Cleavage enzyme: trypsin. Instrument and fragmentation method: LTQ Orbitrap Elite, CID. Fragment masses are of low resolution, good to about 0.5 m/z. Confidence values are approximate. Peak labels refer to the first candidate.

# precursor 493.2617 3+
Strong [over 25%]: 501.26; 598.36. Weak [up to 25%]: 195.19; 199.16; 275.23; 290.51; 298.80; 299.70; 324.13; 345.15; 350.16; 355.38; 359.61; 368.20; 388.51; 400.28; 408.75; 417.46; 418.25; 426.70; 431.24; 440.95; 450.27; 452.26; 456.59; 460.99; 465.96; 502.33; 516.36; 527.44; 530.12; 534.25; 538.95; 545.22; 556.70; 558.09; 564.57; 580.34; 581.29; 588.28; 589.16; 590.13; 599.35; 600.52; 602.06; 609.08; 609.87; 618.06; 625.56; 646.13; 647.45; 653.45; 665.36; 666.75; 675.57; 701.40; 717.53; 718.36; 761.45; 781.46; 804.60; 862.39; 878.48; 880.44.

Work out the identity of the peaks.
275.23 [y2 +KK] | 501.26 [y4 +PE] | 598.36 [y5 +P] | 299.70 [y5^2] | 761.45 [y6 +Y] | 431.24 [y7^2 +V] | 653.45 [y10^2 +KVW[Dioxidation]] | 400.28 [b4] | 880.44 [b7 +W[Dioxidation]VY] | 440.95 [b7^2] | 350.16 [b6-18^2] | 862.39 [b7-18] | 502.33 [y4 iso1] | 599.35 [y5 iso1]

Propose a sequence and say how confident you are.
  GDKVW[Dioxidation]VYPPEKK (confidence 90%)